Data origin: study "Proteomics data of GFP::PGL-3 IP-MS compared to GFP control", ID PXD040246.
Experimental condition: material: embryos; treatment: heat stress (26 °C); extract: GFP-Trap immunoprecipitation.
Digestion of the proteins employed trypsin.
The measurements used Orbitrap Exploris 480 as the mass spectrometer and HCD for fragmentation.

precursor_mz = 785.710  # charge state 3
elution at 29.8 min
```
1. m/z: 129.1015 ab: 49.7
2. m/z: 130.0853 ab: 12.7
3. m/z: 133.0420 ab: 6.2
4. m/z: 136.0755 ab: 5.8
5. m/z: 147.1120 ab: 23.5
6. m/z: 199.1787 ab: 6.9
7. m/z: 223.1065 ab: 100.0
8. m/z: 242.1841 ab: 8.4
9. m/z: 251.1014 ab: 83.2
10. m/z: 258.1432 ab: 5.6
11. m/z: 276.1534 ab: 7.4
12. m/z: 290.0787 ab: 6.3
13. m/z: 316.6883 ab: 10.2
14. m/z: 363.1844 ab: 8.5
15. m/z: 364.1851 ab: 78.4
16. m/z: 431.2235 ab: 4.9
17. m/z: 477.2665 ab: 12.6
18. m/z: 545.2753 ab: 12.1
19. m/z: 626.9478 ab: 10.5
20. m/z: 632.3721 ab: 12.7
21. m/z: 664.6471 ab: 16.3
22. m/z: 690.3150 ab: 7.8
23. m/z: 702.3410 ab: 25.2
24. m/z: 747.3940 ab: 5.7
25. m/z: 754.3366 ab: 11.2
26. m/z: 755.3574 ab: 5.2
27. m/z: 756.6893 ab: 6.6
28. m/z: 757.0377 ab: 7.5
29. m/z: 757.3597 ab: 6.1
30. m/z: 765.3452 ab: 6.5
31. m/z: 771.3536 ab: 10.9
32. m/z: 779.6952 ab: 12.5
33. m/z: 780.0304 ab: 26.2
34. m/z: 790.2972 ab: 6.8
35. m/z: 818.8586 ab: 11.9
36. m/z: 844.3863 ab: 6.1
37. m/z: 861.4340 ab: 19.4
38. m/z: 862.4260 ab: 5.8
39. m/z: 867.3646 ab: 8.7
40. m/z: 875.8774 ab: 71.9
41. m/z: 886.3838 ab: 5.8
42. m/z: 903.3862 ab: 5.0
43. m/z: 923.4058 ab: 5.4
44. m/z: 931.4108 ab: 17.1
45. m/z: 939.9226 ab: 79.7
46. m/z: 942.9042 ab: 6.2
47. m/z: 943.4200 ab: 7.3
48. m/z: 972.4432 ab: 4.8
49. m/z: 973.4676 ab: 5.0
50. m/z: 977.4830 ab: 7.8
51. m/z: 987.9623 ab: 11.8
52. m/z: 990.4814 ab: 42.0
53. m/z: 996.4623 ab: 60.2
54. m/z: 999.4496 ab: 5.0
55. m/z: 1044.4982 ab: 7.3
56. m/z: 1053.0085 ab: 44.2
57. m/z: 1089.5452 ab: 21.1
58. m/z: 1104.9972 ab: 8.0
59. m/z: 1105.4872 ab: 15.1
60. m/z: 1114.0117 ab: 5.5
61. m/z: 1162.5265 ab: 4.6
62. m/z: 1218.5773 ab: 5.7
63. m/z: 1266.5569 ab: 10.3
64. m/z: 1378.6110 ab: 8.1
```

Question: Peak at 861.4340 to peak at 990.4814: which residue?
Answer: The observed gap, 129.0474, agrees with the residue mass of glutamate (E), 129.0426.

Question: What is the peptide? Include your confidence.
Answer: SYLLKNEEC(+57.02)EVENDRISEK (prob. 99%)

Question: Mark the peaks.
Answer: 147.1120 [y1] | 276.1534 [y2] | 363.1844 [y3] | 632.3721 [y5] | 316.6883 [y5^2+] | 747.3940 [y6] | 861.4340 [y7] | 431.2235 [y7^2+] | 990.4814 [y8] | 1089.5452 [y9] | 545.2753 [y9^2+] | 1218.5773 [y10] | 1378.6110 [y11] | 754.3366 [y12^2+] | 818.8586 [y13^2+] | 875.8774 [y14^2+] | 939.9226 [y15^2+] | 996.4623 [y16^2+] | 664.6471 [y16^3+] | 1053.0085 [y17^2+] | 702.3410 [y17^3+] | 756.6893 [y18^3+] | 251.1014 [b2] | 364.1851 [b3] | 477.2665 [b4] | 977.4830 [b8] | 1266.5569 [b10] | 1104.9972 [b18^2+] | 129.1015 [y1-H2O] | 130.0853 [y1-NH3] | 258.1432 [y2-H2O] | 867.3646 [y14-NH3^2+] | 1044.4982 [y17-NH3^2+] | 931.4108 [b15-H2O^2+] | 987.9623 [b16-H2O^2+] | 223.1065 [a2] | 779.6952 [prec-H2O^3+] | 780.0304 [prec-NH3^3+] | 242.1841 [int. LK] | 290.0787 [int. EC(+57.02)] | 133.0420 [imm C(cam)] | 136.0755 [imm Y]